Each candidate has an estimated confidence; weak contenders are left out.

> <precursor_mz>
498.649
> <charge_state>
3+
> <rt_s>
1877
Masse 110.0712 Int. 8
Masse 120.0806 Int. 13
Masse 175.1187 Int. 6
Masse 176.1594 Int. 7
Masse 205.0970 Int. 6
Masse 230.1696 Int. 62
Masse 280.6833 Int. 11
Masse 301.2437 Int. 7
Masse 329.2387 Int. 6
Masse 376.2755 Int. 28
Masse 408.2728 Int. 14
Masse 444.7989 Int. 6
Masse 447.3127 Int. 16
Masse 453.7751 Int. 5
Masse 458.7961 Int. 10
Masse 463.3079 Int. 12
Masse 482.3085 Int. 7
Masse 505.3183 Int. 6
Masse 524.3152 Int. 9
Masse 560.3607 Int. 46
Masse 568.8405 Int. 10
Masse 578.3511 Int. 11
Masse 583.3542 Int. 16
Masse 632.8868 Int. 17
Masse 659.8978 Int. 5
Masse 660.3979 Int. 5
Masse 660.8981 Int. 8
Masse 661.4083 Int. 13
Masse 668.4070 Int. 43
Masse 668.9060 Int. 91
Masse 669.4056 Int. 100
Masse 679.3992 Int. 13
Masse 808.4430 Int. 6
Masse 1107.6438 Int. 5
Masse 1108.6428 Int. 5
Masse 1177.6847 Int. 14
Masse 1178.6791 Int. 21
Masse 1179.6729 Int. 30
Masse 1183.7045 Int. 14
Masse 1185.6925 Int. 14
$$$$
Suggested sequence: [+229.1629]-VK[+229.1629]ETMAK[+229.1629] (very strong, 99%)
Molecular formula: C58[13C]12H123N12[15N]3O17S
Theoretical neutral mass: 1492.9256 Da
Explained intensity: 27%
Cleavages seen: 6 of 6
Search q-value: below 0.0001
Source protein: Prostaglandin reductase 2 (Ptgr2, Q8VDQ1)
Position in protein: 314-320
Organism: Mus musculus
Measured neutral mass: 1492.925 Da
Residues whose order the peaks leave open: none
Matched peaks: 230.1696: intact tag, 301.2437: a1, 329.2387: b1, 376.2755: y1, 408.2728: b3 2+, 447.3127: y2, 458.7961: b4 2+, 524.3152: b5 2+, 578.3511: y3, 583.3542: y6 2+, 679.3992: y4, 808.4430: y5

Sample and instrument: The sample analysed here came from Mus musculus. Sample conditions: strain: C57BL/6N; sex: male and female mixed in TMT set. Protease for the digest: trypsin. Instrument: Orbitrap Exploris 240, HCD.